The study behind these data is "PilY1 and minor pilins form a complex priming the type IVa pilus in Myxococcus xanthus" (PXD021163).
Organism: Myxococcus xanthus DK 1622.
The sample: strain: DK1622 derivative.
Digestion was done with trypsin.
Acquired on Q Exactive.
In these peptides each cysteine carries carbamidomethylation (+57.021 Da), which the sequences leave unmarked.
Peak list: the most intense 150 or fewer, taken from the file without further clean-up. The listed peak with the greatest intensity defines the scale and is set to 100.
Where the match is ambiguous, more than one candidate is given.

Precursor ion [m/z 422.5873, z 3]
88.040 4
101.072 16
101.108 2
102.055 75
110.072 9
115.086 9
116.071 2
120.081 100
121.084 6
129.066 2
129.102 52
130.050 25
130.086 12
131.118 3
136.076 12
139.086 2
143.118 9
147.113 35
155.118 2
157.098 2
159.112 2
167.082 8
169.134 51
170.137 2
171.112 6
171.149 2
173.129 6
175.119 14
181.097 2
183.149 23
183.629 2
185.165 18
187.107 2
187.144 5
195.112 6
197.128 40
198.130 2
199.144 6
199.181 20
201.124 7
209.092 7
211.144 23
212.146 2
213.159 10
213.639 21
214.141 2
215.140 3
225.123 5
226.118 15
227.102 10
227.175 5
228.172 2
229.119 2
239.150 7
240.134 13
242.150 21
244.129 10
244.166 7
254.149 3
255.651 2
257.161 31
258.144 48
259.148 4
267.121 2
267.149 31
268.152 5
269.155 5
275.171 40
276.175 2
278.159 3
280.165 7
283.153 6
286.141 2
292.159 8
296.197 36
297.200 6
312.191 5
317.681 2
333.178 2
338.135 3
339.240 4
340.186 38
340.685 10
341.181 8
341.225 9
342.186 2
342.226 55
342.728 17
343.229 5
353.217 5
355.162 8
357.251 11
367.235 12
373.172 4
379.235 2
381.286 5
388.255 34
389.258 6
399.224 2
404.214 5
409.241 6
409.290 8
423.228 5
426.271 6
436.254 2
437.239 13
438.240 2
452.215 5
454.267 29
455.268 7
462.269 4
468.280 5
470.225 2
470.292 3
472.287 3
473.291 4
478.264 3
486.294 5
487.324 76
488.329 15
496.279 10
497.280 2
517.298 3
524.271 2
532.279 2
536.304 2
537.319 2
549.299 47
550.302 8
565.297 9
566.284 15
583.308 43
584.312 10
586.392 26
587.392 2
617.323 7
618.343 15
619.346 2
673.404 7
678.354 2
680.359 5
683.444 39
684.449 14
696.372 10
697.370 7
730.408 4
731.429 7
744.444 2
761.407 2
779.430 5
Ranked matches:
#1 DKPLEPVVIQK (0.99)
PTMs: none | Elemental formula: C58H100N14O17 | Calculated monoisotopic mass: 1264.7391 Da | Error: +0.8 ppm | Intensity explained: 52% | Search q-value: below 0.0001 | Organism: Myxococcus xanthus | Neutral mass: 1264.740 Da
What each peak is:
y4 487.324
imm E 102.055
y6++ 342.226
y1-H2O 129.102
y2-NH3 258.144
b5 583.308
y2 275.171
y6 683.444
int(PLE) 340.186
int(PVV) 296.197
y1 147.113
y3 388.255
y2-H2O 257.161
b4 454.267
y5 586.392
y6++ 13C 342.728
imm Q 101.072
b2-H2O 226.118
b5-NH3 566.284
y4 13C 488.329
y6 13C 684.449
b4-NH3 437.239
y1-NH3 130.086
b2 244.129
b5 13C 584.312
b2-NH3 227.102
b5-H2O 565.297
b5++ 292.159
b3 341.181
b4 13C 455.268
y4++ 244.166
a4 426.271
b5-H2O++ 283.153
y3 13C 389.258
int(PVV) 13C 297.200
b7 779.430
int(KPLE) 468.280
b6 680.359
y6++ 13C2 343.229
y2-NH3 13C 259.148
int(KPL) 339.240
a1 88.040
y4-NH3 470.292
b3 13C 342.186
b4-H2O 436.254
y2 13C 276.175
y5 13C 587.392
int(PLEPV) 536.304
b4-NH3 13C 438.240
imm K 101.108
Apparently also in the isolation window: LLTLAGEK, 2+, precursor 422.76. Ions: b2 227.175, y3 333.178, y4 404.214, y5 517.298, y6 618.343, y7 731.429